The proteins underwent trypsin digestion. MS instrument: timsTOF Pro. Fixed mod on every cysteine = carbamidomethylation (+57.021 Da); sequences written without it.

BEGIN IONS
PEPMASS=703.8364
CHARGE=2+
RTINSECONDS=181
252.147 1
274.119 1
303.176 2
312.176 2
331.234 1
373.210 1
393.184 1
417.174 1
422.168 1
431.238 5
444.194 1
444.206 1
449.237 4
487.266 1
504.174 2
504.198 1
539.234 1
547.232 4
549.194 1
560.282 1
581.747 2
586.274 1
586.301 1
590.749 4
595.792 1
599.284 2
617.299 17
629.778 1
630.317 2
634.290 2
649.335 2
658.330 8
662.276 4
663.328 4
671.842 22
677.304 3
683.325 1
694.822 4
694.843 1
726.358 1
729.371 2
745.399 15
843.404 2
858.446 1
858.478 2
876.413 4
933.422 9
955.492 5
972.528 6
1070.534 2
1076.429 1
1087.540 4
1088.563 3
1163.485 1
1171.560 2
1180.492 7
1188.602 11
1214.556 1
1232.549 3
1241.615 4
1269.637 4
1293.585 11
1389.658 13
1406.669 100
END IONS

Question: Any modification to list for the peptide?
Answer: Yes, the peptide is modified: oxidation on M1.

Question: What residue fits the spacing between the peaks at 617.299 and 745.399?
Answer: With a residue mass of 128.095, lysine (K) matches the gap of 128.100.

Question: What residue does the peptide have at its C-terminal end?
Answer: R = arginine.

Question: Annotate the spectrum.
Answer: y2 (303.176); y3 (431.238); internal-TDNL (444.206); b5 (549.194); y4 (560.282); y5-H2O (599.284); y5 (617.299); y11++ (630.317); b6 (662.276); parent-CH4SO++ (671.842); parent-H2O++ (694.843); y6 (745.399); y7 (858.478); y8-NH3 (955.492); y8 (972.528); y9-NH3 (1070.534); y9 (1087.540); y10-NH3 (1171.560); y10 (1188.602); b11-H2O (1214.556); b11 (1232.549); y11-H2O (1241.615); parent (1406.669)

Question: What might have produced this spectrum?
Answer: M[+15.9949]ATDNLKGEQQR (prob. 99%)